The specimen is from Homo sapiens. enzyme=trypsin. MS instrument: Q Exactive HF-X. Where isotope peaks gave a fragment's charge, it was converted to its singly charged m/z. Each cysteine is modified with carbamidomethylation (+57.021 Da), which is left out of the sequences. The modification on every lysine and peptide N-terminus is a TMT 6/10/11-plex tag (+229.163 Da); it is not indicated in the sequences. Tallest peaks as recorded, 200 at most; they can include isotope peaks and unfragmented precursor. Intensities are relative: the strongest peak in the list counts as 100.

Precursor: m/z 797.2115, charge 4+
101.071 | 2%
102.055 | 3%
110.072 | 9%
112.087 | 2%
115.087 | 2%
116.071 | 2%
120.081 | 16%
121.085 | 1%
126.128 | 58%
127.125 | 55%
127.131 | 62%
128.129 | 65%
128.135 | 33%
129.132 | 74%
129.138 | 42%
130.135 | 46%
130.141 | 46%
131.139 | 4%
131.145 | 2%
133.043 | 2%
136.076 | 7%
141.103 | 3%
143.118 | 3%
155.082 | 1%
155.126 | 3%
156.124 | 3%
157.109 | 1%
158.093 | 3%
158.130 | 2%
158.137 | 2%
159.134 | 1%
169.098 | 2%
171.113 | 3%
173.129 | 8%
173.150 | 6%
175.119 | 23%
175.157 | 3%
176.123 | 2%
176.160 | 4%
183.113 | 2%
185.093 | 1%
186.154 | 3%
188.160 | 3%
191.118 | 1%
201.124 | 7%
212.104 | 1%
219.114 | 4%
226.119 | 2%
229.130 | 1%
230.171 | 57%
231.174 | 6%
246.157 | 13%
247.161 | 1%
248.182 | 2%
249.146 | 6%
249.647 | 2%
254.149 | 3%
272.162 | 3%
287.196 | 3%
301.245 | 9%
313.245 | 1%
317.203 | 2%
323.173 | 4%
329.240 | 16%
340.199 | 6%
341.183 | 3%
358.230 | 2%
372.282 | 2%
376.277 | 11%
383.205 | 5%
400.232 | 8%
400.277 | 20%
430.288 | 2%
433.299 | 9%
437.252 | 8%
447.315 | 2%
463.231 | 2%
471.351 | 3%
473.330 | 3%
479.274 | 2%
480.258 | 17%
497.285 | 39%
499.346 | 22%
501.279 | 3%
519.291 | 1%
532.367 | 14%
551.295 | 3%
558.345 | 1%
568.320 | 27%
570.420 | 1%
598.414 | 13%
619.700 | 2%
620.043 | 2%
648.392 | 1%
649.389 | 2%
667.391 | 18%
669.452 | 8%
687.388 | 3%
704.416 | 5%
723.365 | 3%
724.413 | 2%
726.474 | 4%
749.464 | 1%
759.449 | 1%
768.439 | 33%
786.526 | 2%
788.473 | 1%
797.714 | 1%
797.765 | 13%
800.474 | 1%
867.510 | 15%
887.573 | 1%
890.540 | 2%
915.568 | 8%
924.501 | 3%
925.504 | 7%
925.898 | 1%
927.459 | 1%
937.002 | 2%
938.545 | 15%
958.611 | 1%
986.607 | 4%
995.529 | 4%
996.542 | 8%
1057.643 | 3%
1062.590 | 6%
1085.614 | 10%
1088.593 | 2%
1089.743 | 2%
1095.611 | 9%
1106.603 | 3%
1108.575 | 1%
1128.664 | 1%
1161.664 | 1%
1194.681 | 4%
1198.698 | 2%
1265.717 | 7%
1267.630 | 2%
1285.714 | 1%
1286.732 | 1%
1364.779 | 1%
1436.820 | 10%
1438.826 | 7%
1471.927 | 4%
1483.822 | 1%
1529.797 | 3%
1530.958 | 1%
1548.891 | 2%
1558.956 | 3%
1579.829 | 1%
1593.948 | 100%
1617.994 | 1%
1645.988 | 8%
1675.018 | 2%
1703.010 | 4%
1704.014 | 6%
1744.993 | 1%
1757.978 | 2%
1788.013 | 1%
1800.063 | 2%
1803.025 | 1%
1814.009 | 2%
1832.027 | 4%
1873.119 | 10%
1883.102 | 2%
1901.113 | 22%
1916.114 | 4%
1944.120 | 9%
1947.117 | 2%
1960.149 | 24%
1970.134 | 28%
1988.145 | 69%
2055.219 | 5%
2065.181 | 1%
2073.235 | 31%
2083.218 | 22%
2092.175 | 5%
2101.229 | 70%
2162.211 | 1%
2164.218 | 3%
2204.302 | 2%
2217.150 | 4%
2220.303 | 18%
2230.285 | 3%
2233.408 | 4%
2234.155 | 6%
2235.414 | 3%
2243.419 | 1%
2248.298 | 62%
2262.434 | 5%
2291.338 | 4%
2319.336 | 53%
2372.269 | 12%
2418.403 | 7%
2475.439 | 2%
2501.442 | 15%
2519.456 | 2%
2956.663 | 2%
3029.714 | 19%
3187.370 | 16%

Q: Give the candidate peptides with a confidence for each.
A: GAAKEAAGKSSGPTSLFAVTVAPPGAR 0.99

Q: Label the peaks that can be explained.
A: 175.119 = y1; 246.157 = y2; 400.232 = y4; 497.285 = y5; 249.146 = y5^2; 568.320 = y6; 667.391 = y7; 768.439 = y8; 867.510 = y9; 938.545 = y10; 1085.614 = y11; 1198.698 = y12; 1483.822 = y15; 287.196 = b1; 358.230 = b2; 786.526 = b4; 915.568 = b5; 986.607 = b6; 1057.643 = b7; 1471.927 = b9; 1558.956 = b10; 1645.988 = b11; 1703.010 = b12; 1800.063 = b13; 1901.113 = b14; 1988.145 = b15; 2101.229 = b16; 2248.298 = b17; 2319.336 = b18; 2418.403 = b19; 2519.456 = b20; 157.109 = y1-H2O; 158.093 = y1-NH3; 229.130 = y2-NH3; 383.205 = y4-NH3; 480.258 = y5-NH3; 551.295 = y6-NH3; 1883.102 = b14-H2O; 1970.134 = b15-H2O; 2083.218 = b16-H2O; 2230.285 = b17-H2O; 2501.442 = b20-H2O; 887.573 = a5; 958.611 = a6; 1530.958 = a10; 1617.994 = a11; 1675.018 = a12; 1873.119 = a14; 1960.149 = a15; 2073.235 = a16; 2220.303 = a17; 2291.338 = a18; 141.103 = AP-CO internal; 143.118 = AV-CO internal; 155.082 = GP internal; 169.098 = AP internal; 171.113 = AV internal; 173.129 = SL-CO internal; 183.113 = SL-H2O internal; 191.118 = FA-CO internal; 201.124 = SL internal; 219.114 = FA internal; 226.119 = PGA internal; 254.149 = AVT-H2O internal; 272.162 = AVT internal; 323.173 = APPG internal; 558.345 = AKE internal; 102.055 = immonium E; 112.087 = immonium R-NH3; 120.081 = immonium F; 230.171 = intact tag; 126.128 = tag reporter; 127.125 = tag reporter; 127.131 = tag reporter; 128.129 = tag reporter; 128.135 = tag reporter; 129.132 = tag reporter; 129.138 = tag reporter; 130.135 = tag reporter; 130.141 = tag reporter; 131.139 = tag reporter; 131.145 = tag reporter; 121.085 = immonium F iso1; 176.123 = y1 iso1; 231.174 = intact tag iso1; 247.161 = y2 iso1; 249.647 = y5^2 iso1; 1704.014 = b12 iso1

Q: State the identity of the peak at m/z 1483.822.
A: m/z 1483.822 corresponds to y15, i.e. the last 15 residues (PTSLFAVTVAPPGAR), charge 1+.

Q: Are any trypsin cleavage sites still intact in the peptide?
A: Yes: after K4 and K9 (2 in all).

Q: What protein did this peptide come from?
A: Heterogeneous nuclear ribonucleoprotein U (HNRNPU, Q00839), residues 178 to 204.

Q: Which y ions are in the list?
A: y1, y2, y4, y5, y6, y7, y8, y9, y10, y11, y12 and y15.